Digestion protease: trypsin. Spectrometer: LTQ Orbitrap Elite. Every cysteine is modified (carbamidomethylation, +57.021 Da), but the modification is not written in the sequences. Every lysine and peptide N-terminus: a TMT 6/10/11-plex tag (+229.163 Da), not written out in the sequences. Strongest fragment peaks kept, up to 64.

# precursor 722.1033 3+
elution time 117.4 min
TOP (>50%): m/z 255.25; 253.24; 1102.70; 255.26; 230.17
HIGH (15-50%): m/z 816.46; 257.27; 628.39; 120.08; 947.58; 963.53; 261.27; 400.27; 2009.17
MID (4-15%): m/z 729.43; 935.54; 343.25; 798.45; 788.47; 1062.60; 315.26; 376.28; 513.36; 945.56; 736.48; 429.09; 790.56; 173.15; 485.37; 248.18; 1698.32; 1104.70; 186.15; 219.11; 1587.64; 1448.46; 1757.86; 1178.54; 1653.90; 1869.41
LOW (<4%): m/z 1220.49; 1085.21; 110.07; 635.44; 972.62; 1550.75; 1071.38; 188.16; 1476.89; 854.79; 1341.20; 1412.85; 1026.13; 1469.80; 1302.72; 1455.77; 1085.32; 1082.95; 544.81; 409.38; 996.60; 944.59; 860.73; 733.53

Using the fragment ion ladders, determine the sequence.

Since the precursor at m/z 722.1033 has charge 3+, its neutral mass is 2163.288 Da.

y series read C-terminus first; origin at water plus a proton (19.018):
y1 376.28: +357.26 = K(+229.16)
y2 733.53: +357.25 = K(+229.16)
y3 790.56: +57.03 = G
y? 1102.70: +312.14 = a stretch of undetermined residues
Last y ion to whole peptide (MH+): 1061.60 = a stretch of undetermined residues

b ions: N-terminus first, starting mass one proton (1.007):
b1 343.25: +342.24 = L/I with the terminal +229.16
b2 400.27: +57.02 = G
b3 513.36: +113.09 = L/I
b4 628.39: +115.03 = D
b5 729.43: +101.04 = T
b6 816.46: +87.03 = S
b7 963.53: +147.07 = F
b8 1062.60: +99.07 = V

Partial sequence: LGLDTSFV(312.14 Da)GKK. L = Leu or Ile.

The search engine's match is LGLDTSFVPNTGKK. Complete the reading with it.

312.14: PNT, 312.143 by calculation
The peptide's calculated mass is 2163.287 Da.

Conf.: 99%
Ions assigned:
  120.08 Imm-F
  230.17 intact tag
  315.26 a1
  343.25 b1
  376.28 y1
  400.27 b2
  485.37 a3
  513.36 b3
  628.39 b4
  729.43 b5
  733.53 y2
  788.47 a6
  790.56 y3
  798.45 b6-H2O
  816.46 b6
  935.54 a7
  963.53 b7
  1062.60 b8
  1102.70 y6